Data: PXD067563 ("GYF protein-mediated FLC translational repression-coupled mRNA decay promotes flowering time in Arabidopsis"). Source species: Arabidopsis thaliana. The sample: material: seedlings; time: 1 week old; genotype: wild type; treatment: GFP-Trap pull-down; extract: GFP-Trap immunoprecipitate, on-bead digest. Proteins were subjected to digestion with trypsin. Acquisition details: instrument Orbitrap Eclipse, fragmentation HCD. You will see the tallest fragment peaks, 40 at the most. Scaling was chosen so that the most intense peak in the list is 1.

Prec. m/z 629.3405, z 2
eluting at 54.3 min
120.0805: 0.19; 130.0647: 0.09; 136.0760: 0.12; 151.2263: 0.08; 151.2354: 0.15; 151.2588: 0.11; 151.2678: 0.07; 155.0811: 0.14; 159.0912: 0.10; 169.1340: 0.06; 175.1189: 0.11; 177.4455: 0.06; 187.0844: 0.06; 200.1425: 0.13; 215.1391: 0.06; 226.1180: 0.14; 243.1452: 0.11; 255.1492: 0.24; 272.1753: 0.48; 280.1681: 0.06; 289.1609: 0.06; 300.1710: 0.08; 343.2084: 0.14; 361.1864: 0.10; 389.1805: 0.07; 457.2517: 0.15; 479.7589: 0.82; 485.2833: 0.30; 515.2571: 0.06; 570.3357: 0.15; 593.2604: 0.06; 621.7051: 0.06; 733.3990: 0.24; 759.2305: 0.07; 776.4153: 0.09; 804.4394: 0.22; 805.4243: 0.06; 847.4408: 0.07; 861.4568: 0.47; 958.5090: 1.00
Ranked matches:
* WLPGAYLNPAR (confidence 0.99)
Modified residues: none
Calculated mass: 1256.6666 Da
Cleavages seen: 8 of 10
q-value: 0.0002
Precursor neutral mass: 1256.666 Da
Residues whose order the peaks leave open: W1-L2, P9-A10
Peak identities: imm(Y) = 136.0760 | int PG = 155.0811 | imm(W) = 159.0912 | y(1) = 175.1189 | int PGA = 226.1180 | a(2) = 272.1753 | b(2) = 300.1710 | y(3) = 343.2084 | int PGAY = 389.1805 | y(4) = 457.2517 | y(9)^2+ = 479.7589 | y(5) = 570.3357 | y(6) = 733.3990 | y(7) = 804.4394 | y(8) = 861.4568 | y(9) = 958.5090